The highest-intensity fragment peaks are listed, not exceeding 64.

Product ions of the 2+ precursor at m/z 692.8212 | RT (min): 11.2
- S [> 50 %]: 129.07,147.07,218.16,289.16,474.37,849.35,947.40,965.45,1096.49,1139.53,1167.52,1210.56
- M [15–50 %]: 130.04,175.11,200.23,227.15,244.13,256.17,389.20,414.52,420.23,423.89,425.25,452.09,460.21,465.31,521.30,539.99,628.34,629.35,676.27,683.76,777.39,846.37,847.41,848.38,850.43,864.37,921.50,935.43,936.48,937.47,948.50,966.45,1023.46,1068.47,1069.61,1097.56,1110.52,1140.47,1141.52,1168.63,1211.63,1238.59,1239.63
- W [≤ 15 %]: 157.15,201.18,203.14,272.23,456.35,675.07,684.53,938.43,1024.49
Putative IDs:
* SRSESETSTMAAK | 0.99
Mods: none
Chemical formula: C53H93N17O24S
Mass error: -1.6 ppm
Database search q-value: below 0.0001
Protein match: Protein ARK2N (ARK2N, Q96B23)
Precursor neutral mass: 1383.628 Da
Matched peaks:
| m/z | ion |
|---|---|
| 147.07 | y(1) +K |
| 218.16 | y(2) +A |
| 289.16 | y(3) +A |
| 420.23 | y(4) +M |
| 521.30 | y(5) +T |
| 1141.52 | y(11) |
| 244.13 | b(2) +SR |
| 460.21 | b(4) +SE |
| 676.27 | b(6) +SE |
| 777.39 | b(7) +T |
| 389.20 | b(7)²⁺ |
| 864.37 | b(8) +S |
| 965.45 | b(9) +T |
| 1096.49 | b(10) +M |
| 1167.52 | b(11) +A |
| 1238.59 | b(12) +A |
| 129.07 | y(1)-H2O |
| 200.23 | y(2)-H2O |
| 272.23 | y(3)-NH3 |
| 227.15 | b(2)-NH3 |
| 846.37 | b(8)-H2O |
| 847.41 | b(8)-NH3 |
| 947.40 | b(9)-H2O |
| 683.76 | precursor-H2O²⁺ |
| 948.50 | b(9)-H2O+i |
| 966.45 | b(9)+i |
| 1097.56 | b(10)+i |
| 1168.63 | b(11)+i |
| 1239.63 | b(12)+i |

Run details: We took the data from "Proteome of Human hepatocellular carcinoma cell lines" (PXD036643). organism=Homo sapiens. Sample conditions: run type: fraction series; strain: HCCLM3; material: cultured cells; health: hepatocellular carcinoma; medium: DMEM with 10% fetal bovine serum; extract: whole-cell lysate tryptic peptides, high-pH reversed-phase fractionated; fraction: 1. Digestion: trypsin. The fragmentation method was HCD, and the measurements were made on Q Exactive HF. Fragment masses are of low resolution, good to about 0.5 m/z.